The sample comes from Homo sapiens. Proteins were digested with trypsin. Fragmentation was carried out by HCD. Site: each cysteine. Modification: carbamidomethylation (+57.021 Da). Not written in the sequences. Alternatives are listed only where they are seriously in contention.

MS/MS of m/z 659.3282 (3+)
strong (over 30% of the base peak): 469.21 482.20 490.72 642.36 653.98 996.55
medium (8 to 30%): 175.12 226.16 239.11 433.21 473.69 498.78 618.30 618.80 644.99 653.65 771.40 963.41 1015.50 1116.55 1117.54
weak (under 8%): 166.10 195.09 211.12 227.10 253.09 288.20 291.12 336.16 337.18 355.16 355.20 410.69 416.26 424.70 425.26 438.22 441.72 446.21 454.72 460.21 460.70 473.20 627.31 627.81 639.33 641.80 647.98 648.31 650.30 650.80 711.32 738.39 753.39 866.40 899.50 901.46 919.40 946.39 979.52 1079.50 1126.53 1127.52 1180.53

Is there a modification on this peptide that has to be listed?
Yes. Modification list: carbamylation on the N-terminus.

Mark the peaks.
175.12 = y1 +R; 288.20 = y2 +L; 416.26 = y3 +Q; 642.36 = y5 +PE; 771.40 = y6 +E; 899.50 = y7 +K; 996.55 = y8 +P; 498.78 = y8²⁺; 336.16 = b5²⁺; 433.21 = b7²⁺ +GH; 490.72 = b8²⁺ +D; 753.39 = y6-H2O; 979.52 = y8-NH3; 711.32 = b6-NH3; 424.70 = b7-NH3²⁺; 963.41 = b8-NH3; 482.20 = b8-NH3²⁺; 653.65 = parent-NH3³⁺; 195.09 = GH internal; 226.16 = PK internal; 227.10 = EP internal; 253.09 = HD internal; 355.16 = PEQ internal; 355.20 = PKE internal; 653.98 = parent-NH3³⁺ M+1

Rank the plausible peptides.
1) (+43.01)-RRGEEGHDPKEPEQLR [almost certain]

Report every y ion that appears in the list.
y1, y2, y3, y5, y6, y7 and y8.

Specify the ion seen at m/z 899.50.
The peak at m/z 899.50 comes from y7, that is, the last 7 residues (KEPEQLR), charge 1+.